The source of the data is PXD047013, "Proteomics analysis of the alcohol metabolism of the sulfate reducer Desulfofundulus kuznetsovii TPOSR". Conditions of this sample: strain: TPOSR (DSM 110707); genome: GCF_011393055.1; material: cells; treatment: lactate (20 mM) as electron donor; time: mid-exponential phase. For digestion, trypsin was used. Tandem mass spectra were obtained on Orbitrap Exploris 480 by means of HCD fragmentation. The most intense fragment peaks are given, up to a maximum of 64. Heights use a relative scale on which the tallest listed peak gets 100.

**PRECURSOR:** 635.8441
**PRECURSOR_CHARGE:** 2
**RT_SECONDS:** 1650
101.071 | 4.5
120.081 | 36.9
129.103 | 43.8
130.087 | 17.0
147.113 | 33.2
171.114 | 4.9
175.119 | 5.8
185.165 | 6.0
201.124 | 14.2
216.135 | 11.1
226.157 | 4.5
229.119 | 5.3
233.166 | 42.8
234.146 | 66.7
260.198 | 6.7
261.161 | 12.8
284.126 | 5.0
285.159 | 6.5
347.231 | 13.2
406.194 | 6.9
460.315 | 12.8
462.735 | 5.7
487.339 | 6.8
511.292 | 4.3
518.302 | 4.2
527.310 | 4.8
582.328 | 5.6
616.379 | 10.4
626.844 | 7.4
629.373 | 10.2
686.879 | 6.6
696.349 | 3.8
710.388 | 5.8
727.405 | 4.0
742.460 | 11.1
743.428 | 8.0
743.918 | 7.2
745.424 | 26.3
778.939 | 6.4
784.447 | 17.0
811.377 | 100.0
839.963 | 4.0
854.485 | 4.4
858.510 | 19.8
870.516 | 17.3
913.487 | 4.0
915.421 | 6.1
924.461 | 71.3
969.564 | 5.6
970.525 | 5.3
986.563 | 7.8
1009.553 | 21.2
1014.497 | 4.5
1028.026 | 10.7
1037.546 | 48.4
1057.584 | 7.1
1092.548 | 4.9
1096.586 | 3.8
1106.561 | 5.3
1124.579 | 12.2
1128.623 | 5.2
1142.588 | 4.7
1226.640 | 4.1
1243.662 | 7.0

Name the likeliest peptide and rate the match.
GRYTFADIISK, 99%

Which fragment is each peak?
147.113: y1; 234.146: y2; 347.231: y3; 460.315: y4; 696.349: b6; 811.377: b7; 406.194: b7^2+; 924.461: b8; 462.735: b8^2+; 1037.546: b9; 1124.579: b10; 129.103: y1-H2O; 130.087: y1-NH3; 216.135: y2-H2O; 1106.561: b10-H2O; 1009.553: a9; 1096.586: a10; 626.844: prec-H2O^2+; 201.124: internal IS; 229.119: internal DI; 120.081: immonium F

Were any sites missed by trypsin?
1: after R2.

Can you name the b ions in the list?
b6, b7, b8, b9 and b10.